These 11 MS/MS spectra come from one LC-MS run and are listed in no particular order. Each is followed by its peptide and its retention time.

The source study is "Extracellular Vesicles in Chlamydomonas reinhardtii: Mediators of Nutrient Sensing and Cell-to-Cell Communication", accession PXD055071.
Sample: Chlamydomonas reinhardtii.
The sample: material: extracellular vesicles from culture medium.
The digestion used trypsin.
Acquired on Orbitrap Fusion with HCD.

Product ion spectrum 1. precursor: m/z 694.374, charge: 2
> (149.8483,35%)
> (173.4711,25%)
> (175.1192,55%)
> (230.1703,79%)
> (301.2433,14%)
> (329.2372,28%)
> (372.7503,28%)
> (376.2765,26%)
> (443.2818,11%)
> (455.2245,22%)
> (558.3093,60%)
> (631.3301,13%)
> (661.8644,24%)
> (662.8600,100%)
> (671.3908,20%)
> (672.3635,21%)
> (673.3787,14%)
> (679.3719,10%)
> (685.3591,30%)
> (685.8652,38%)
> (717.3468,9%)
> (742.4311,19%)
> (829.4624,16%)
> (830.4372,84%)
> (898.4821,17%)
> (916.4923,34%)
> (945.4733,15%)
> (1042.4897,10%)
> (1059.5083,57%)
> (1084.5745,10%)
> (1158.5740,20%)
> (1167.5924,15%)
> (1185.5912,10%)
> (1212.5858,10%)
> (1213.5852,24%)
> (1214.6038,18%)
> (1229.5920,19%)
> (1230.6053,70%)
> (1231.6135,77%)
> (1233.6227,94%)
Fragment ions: 175.1192 -> y1, 717.3468 -> y7, 830.4372 -> y8, 1059.5083 -> y10, 329.2372 -> b1, 443.2818 -> b2, 558.3093 -> b3, 671.3908 -> b4, 742.4311 -> b5, 829.4624 -> b6, 916.4923 -> b7, 1084.5745 -> b9, 455.2245 -> y4-NH3, 1042.4897 -> y10-NH3, 898.4821 -> b7-H2O, 301.2433 -> a1, 685.8652 -> p-NH3++, 230.1703 -> tag ion
Top hit: [TMT6plex]-VNDLASSPAER
Reliability: confident, 99%
Other possibilities: n/a
Elution time: 12.2 minutes

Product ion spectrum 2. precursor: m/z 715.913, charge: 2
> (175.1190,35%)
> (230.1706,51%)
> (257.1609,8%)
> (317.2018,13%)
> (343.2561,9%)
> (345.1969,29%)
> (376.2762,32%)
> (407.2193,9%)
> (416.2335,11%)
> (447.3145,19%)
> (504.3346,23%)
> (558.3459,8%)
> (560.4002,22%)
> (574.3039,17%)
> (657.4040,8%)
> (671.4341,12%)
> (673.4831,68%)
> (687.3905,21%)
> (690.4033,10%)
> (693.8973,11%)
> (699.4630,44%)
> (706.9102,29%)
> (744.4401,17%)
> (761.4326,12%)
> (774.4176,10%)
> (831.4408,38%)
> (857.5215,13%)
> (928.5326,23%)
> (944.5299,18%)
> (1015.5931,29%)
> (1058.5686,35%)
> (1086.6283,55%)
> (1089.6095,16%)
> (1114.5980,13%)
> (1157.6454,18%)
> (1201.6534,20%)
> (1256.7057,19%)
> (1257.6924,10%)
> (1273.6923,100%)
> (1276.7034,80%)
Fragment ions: 175.1190 -> y1, 657.4040 -> y6, 744.4401 -> y7, 857.5215 -> y8, 1015.5931 -> y10, 1086.6283 -> y11, 345.1969 -> b1, 416.2335 -> b2, 574.3039 -> b4, 687.3905 -> b5, 774.4176 -> b6, 831.4408 -> b7, 944.5299 -> b8, 1058.5686 -> b9, 1157.6454 -> b10, 1256.7057 -> b11, 257.1609 -> y2-NH3, 317.2018 -> a1, 706.9102 -> p-H2O++, 230.1706 -> tag ion
Top hit: [TMT6plex]-DAGTISGLNVVR
Reliability: confident, 99%
Other possibilities: n/a
Elution time: 19.8 minutes

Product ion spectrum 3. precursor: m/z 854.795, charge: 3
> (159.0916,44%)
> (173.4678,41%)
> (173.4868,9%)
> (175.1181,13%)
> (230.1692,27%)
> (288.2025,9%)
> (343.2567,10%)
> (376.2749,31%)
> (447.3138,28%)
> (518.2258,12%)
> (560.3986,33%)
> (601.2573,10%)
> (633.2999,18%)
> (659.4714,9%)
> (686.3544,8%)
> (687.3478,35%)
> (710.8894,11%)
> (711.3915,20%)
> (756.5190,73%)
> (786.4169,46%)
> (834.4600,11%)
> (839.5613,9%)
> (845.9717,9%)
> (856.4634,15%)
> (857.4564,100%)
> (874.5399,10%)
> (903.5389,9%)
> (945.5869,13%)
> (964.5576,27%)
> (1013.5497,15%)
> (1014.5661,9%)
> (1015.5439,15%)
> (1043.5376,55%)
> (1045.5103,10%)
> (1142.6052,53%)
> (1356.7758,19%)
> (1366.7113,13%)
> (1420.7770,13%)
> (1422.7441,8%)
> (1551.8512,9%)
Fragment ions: 376.2749 -> y1, 447.3138 -> y2, 560.3986 -> y3, 659.4714 -> y4, 756.5190 -> y5, 1420.7770 -> y11, 710.8894 -> y11++, 687.3478 -> b4, 786.4169 -> b5, 857.4564 -> b6, 1043.5376 -> b7, 1142.6052 -> b8, 839.5613 -> y6-CH4SO, 1356.7758 -> y11-CH4SO, 1015.5439 -> a7, 518.2258 -> PGSFE internal, 159.0916 -> immonium W, 230.1692 -> tag ion
Top hit: [TMT6plex]-ENVDVAWVPGSFEM[Oxidation]PVIAK[TMT6plex]
Reliability: confident, 99%
Other possibilities: n/a
Elution time: 33.3 minutes

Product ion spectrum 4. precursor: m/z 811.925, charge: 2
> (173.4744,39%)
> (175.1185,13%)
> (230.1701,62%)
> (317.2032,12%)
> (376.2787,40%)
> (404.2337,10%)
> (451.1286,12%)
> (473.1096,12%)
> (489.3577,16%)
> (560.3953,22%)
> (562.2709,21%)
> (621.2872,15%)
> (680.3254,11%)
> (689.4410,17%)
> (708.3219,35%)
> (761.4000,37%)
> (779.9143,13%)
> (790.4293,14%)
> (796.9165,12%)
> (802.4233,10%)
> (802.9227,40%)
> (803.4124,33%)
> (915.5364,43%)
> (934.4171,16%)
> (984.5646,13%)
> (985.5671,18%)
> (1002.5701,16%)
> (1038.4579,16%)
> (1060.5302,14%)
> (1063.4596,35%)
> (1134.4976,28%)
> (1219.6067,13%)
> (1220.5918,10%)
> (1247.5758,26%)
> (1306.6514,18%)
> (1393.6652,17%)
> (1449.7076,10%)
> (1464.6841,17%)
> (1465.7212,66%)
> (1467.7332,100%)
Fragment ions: 376.2787 -> y1, 489.3577 -> y2, 560.3953 -> y3, 689.4410 -> y4, 915.5364 -> y6, 1002.5701 -> y7, 1306.6514 -> y10, 317.2032 -> b1, 404.2337 -> b2, 621.2872 -> b4, 708.3219 -> b5, 934.4171 -> b7, 1063.4596 -> b8, 1134.4976 -> b9, 1247.5758 -> b10, 984.5646 -> y7-H2O, 680.3254 -> a5, 802.9227 -> p-H2O++, 803.4124 -> p-NH3++, 230.1701 -> tag ion
Top hit: [TMT6plex]-SSGC[Carbamidomethyl]SPEEALK[TMT6plex]
Reliability: confident, 99%
Other possibilities: n/a
Elution time: 14.0 minutes

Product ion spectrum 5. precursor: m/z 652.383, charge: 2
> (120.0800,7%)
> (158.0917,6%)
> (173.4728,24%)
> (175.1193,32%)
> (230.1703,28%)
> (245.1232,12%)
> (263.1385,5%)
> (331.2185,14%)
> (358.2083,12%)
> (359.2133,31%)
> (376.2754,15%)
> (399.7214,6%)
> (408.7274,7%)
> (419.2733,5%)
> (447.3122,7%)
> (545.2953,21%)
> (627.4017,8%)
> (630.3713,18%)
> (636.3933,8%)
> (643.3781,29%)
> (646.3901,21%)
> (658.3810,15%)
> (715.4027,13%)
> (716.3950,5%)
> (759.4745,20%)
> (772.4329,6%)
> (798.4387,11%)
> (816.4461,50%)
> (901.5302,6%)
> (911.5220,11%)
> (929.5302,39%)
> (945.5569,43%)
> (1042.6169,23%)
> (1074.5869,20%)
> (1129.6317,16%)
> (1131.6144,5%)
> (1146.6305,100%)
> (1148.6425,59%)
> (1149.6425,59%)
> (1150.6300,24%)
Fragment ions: 175.1193 -> y1, 646.3901 -> y6, 759.4745 -> y7, 945.5569 -> y8, 359.2133 -> b1, 545.2953 -> b2, 658.3810 -> b3, 715.4027 -> b4, 816.4461 -> b5, 929.5302 -> b6, 1042.6169 -> b7, 158.0917 -> y1-NH3, 245.1232 -> y2-NH3, 358.2083 -> y3-NH3, 798.4387 -> b5-H2O, 911.5220 -> b6-H2O, 331.2185 -> a1, 643.3781 -> p-H2O++, 230.1703 -> tag ion
Top hit: [TMT6plex]-EWLGTILSR
Reliability: confident, 99%
Other possibilities: n/a
Elution time: 31.8 minutes

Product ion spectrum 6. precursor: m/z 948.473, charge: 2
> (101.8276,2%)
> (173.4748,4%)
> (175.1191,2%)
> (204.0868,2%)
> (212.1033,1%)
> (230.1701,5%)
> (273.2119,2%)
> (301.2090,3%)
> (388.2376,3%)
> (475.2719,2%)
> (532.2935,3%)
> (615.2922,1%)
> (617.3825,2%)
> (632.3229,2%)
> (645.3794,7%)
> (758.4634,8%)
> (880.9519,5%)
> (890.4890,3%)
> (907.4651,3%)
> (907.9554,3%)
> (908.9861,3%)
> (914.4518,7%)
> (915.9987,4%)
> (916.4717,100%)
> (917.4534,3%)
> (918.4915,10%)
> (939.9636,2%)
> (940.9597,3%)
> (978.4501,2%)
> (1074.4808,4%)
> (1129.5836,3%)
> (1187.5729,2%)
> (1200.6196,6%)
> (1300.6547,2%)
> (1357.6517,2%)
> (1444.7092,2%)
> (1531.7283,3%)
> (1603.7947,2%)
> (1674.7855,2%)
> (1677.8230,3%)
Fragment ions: 175.1191 -> y1, 978.4501 -> y8, 301.2090 -> b1, 388.2376 -> b2, 475.2719 -> b3, 532.2935 -> b4, 645.3794 -> b5, 758.4634 -> b6, 918.4915 -> b7, 1129.5836 -> b9, 1200.6196 -> b10, 914.4518 -> y8-CH4SO, 1074.4808 -> y9-CH4SO, 1300.6547 -> y11-CH4SO, 1444.7092 -> y13-CH4SO, 1531.7283 -> y14-CH4SO, 273.2119 -> a1, 617.3825 -> a5, 916.4717 -> p-CH4SO++, 939.9636 -> p-NH3++, 230.1701 -> tag ion
Top hit: [TMT6plex]-ASSGLLC[Carbamidomethyl]PNAPNM[Oxidation]YR
Reliability: confident, 99%
Other possibilities: n/a
Elution time: 17.7 minutes

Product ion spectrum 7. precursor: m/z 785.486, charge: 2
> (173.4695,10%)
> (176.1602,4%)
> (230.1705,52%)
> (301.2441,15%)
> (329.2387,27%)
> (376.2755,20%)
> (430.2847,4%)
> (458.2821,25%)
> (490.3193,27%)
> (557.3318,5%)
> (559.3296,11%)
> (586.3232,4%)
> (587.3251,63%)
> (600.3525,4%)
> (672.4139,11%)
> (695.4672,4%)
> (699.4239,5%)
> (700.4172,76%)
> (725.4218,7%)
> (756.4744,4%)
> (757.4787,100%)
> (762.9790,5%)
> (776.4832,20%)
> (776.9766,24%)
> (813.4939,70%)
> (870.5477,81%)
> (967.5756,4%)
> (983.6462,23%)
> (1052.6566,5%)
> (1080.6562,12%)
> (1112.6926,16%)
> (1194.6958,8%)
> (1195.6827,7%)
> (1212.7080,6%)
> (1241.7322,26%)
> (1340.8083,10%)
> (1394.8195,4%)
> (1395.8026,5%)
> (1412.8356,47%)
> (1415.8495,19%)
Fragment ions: 376.2755 -> y1, 490.3193 -> y2, 757.4787 -> y5, 983.6462 -> y7, 1112.6926 -> y8, 1241.7322 -> y9, 329.2387 -> b1, 458.2821 -> b2, 587.3251 -> b3, 813.4939 -> b5, 967.5756 -> b7, 1080.6562 -> b8, 1194.6958 -> b9, 301.2441 -> a1, 430.2847 -> a2, 559.3296 -> a3, 1052.6566 -> a8, 776.4832 -> p-H2O++, 776.9766 -> p-NH3++, 230.1705 -> tag ion
Top hit: [TMT6plex]-VEEILGPINK[TMT6plex]
Reliability: confident, 98%
Other possibilities: n/a
Elution time: 28.6 minutes

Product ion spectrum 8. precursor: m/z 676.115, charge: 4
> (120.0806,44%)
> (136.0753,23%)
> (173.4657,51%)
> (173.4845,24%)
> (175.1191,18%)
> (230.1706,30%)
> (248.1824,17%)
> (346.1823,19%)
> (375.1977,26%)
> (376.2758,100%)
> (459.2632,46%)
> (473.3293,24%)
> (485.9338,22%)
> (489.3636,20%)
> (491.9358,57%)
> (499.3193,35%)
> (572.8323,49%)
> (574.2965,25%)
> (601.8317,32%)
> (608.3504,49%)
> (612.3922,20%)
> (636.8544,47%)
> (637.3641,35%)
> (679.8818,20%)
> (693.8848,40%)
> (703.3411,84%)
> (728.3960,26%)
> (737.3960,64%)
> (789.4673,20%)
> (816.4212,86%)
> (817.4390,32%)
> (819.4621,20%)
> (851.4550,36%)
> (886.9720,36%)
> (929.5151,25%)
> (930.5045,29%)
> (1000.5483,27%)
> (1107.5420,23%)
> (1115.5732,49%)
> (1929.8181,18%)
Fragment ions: 175.1191 -> y1, 346.1823 -> y4, 459.2632 -> y5, 574.2965 -> y6, 703.3411 -> y7, 816.4212 -> y8, 929.5151 -> y9, 1000.5483 -> y10, 1115.5732 -> y11, 499.3193 -> b7++, 572.8323 -> b8++, 608.3504 -> b9++, 636.8544 -> b10++, 693.8848 -> b11++, 737.3960 -> b12++, 851.4550 -> b14++, 886.9720 -> b15++, 728.3960 -> b12-H2O++, 230.1706 -> tag ion
Top hit: [TMT6plex]-K[TMT6plex]APGGGAM[Oxidation]AGNSLDALLEDLGGGR
Reliability: confident, 99%
Other possibilities: n/a
Elution time: 33.9 minutes

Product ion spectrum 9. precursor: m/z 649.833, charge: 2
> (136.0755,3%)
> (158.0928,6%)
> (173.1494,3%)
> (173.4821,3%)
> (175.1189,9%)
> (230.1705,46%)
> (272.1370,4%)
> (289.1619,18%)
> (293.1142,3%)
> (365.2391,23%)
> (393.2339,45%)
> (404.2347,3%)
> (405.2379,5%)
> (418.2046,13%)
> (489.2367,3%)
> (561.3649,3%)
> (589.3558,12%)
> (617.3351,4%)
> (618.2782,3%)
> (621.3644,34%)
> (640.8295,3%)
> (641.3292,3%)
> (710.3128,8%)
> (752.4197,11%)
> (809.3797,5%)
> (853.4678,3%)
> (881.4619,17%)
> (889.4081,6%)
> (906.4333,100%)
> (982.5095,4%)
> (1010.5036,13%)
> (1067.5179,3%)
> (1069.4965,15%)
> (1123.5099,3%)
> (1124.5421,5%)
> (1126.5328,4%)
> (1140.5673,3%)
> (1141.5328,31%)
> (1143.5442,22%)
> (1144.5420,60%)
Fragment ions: 175.1189 -> y1, 289.1619 -> y3, 418.2046 -> y4, 710.3128 -> y6, 809.3797 -> y7, 906.4333 -> y8, 393.2339 -> b1, 589.3558 -> b3, 752.4197 -> b4, 881.4619 -> b5, 1010.5036 -> b6, 1067.5179 -> b7, 1124.5421 -> b8, 158.0928 -> y1-NH3, 272.1370 -> y3-NH3, 889.4081 -> y8-NH3, 365.2391 -> a1, 561.3649 -> a3, 853.4678 -> a5, 982.5095 -> a6, 640.8295 -> p-H2O++, 293.1142 -> YE internal, 489.2367 -> PVYE internal, 618.2782 -> PVYEE internal, 136.0755 -> immonium Y, 230.1705 -> tag ion, 641.3292 -> p-H2O++ iso1
Top hit: [TMT6plex]-YPVYEEGGR
Reliability: confident, 99%
Other possibilities: n/a
Elution time: 13.2 minutes

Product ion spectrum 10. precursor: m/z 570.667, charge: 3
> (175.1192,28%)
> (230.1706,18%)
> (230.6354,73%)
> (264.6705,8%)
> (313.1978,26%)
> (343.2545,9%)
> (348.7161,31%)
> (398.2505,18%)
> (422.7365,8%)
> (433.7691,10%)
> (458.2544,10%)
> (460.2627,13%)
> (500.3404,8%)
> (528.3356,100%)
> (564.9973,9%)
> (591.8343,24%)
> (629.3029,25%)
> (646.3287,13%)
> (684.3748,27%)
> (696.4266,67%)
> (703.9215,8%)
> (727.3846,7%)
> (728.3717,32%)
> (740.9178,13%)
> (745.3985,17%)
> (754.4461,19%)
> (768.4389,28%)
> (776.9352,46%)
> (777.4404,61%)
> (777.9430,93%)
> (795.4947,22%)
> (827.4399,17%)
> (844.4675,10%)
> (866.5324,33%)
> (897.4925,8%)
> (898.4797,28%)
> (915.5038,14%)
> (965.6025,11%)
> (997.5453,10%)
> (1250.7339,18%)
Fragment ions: 175.1192 -> y1, 460.2627 -> y3, 230.6354 -> y3++, 646.3287 -> y5, 745.3985 -> y6, 844.4675 -> y7, 422.7365 -> y7++, 915.5038 -> y8, 458.2544 -> y8++, 591.8343 -> y11++, 684.3748 -> y13++, 343.2545 -> b1, 528.3356 -> b3, 696.4266 -> b5, 795.4947 -> b6, 866.5324 -> b7, 965.6025 -> b8, 1250.7339 -> b11, 703.9215 -> b12++, 768.4389 -> b13++, 629.3029 -> y5-NH3, 727.3846 -> y6-H2O, 728.3717 -> y6-NH3, 827.4399 -> y7-NH3, 897.4925 -> y8-H2O, 898.4797 -> y8-NH3, 997.5453 -> y9-NH3, 500.3404 -> a3, 564.9973 -> p-NH3+++, 230.1706 -> tag ion
Top hit: [TMT6plex]-LGQPAVAVVADRER
Reliability: confident, 99%
Other possibilities: n/a
Elution time: 17.9 minutes

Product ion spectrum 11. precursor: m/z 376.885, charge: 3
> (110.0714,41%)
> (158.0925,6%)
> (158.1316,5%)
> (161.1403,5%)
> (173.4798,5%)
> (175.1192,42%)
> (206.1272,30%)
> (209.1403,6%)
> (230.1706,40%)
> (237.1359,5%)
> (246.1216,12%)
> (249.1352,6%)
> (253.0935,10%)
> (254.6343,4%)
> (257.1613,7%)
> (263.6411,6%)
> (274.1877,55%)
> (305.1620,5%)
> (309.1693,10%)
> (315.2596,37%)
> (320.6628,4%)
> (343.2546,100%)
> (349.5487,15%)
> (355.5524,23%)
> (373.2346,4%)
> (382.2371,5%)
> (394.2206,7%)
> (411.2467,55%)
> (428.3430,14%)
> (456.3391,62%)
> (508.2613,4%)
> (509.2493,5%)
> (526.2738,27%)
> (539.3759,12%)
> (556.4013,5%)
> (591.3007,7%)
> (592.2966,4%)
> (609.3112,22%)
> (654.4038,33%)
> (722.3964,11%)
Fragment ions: 175.1192 -> y1, 274.1877 -> y2, 411.2467 -> y3, 206.1272 -> y3++, 526.2738 -> y4, 263.6411 -> y4++, 343.2546 -> b1, 456.3391 -> b2, 158.0925 -> y1-NH3, 257.1613 -> y2-NH3, 394.2206 -> y3-NH3, 508.2613 -> y4-H2O, 509.2493 -> y4-NH3, 254.6343 -> y4-H2O++, 609.3112 -> y5-CH4SO, 722.3964 -> y6-CH4SO, 539.3759 -> b3-CH4SO, 654.4038 -> b4-CH4SO, 315.2596 -> a1, 428.3430 -> a2, 355.5524 -> p-CH4SO+++, 209.1403 -> HV-CO internal, 237.1359 -> HV internal, 253.0935 -> DH internal, 110.0714 -> immonium H, 230.1706 -> tag ion
Top hit: [TMT6plex]-LLM[Oxidation]DHVR
Reliability: confident, 99%
Other possibilities: n/a
Elution time: 11.6 minutes